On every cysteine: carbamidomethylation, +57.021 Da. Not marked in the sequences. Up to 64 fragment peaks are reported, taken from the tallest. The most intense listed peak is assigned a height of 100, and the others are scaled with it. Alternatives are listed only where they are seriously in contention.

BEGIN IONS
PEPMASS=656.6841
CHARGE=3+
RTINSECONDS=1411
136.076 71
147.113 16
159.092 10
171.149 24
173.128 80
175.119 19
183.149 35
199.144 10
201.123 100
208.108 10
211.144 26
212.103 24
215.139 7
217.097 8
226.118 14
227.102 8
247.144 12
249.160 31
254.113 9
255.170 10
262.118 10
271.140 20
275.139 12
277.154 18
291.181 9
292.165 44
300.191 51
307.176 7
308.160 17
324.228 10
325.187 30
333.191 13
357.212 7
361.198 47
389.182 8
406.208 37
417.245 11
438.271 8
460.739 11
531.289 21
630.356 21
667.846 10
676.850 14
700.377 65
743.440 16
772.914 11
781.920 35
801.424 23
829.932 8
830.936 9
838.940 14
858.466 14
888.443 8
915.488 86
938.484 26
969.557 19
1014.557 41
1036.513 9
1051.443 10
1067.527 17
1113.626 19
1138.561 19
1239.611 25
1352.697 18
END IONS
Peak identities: {"175.119": "y1 +R", "361.198": "y2 +W", "700.377": "y5 +PLE", "801.424": "y6 +T", "938.484": "y7 +H", "1067.527": "y8 +E", "1138.561": "y9 +A", "1239.611": "y10 +T", "1352.697": "y11 +L", "676.850": "y11(2+)", "781.920": "y13(2+) +PI", "838.940": "y14(2+) +N", "292.165": "b2 +YK", "406.208": "b3 +N", "460.739": "y7-18(2+)", "667.846": "y11-18(2+)", "772.914": "y13-18(2+)", "829.932": "y14-18(2+)", "275.139": "b2-17", "389.182": "b3-17", "324.228": "internal-PIL", "325.187": "internal-NPI", "438.271": "internal-NPIL", "136.076": "imm(Y)", "159.092": "imm(W)"}
Peptide call: YKNPILTAEHTPLEWR (99%)
Calculated monoisotopic mass: 1967.0265 Da
Error: +2.0 ppm
Share of listed intensity explained: 41%
Bond coverage: 11 of 15
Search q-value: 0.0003
Neutral mass: 1967.030 Da
Stretches of unproven order: Y1-K2, P4-I5, P12-E14

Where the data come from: The sample was digested using trypsin. Fragment spectra were generated by HCD and measured on Q Exactive.